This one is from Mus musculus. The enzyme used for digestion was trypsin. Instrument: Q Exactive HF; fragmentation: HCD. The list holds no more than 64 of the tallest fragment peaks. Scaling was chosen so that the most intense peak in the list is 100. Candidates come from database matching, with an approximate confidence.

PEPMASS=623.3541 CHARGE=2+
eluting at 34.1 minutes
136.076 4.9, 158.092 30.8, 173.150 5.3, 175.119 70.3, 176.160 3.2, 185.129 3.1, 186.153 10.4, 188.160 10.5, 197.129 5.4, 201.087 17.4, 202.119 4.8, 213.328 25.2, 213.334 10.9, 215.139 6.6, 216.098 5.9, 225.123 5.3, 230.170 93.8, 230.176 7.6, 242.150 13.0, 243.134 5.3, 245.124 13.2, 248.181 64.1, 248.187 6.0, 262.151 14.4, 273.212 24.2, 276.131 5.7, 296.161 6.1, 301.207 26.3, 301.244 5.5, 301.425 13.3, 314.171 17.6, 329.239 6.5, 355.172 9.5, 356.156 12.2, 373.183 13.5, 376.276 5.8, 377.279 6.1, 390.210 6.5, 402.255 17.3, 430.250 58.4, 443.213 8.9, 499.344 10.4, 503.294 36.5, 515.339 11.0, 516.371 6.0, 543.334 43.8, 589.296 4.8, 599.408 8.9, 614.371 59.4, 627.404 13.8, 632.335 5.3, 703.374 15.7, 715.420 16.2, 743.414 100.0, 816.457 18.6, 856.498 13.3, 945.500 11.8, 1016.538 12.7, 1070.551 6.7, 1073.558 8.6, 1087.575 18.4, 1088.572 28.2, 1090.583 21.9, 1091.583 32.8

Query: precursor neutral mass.
A neutral mass of 1244.694 Da follows from (m/z − 1.00728) × 2.

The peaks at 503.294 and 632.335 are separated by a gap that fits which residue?
gap=129.041; residue=glutamate (E); residue mass=129.043

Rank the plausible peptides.
[TMT6plex]-AEIAEIQSR
Conf.: secure, 99%
Alternatives: none found

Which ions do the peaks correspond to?
175.119 is y1, 262.151 is y2, 390.210 is y3, 503.294 is y4, 632.335 is y5, 703.374 is y6, 816.457 is y7, 945.500 is y8, 301.207 is b1, 430.250 is b2, 543.334 is b3, 614.371 is b4, 743.414 is b5, 856.498 is b6, 158.092 is y1-NH3, 245.124 is y2-NH3, 373.183 is y3-NH3, 273.212 is a1, 402.255 is a2, 515.339 is a3, 715.420 is a5, 185.129 is internal-IA, 201.087 is internal-AE, 215.139 is internal-EI-CO, 216.098 is internal-QS, 225.123 is internal-EI-H2O, 242.150 is internal-IQ, 243.134 is internal-EI, 296.161 is internal-EIA-H2O, 314.171 is internal-EIA, 443.213 is internal-EIAE, 230.170 is intact tag

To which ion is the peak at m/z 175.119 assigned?
You are looking at y1 at m/z 175.119, which corresponds to the last residue (R), charge 1+.

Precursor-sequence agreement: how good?
Calculation gives m/z 623.3537, hence an error of +0.7 ppm.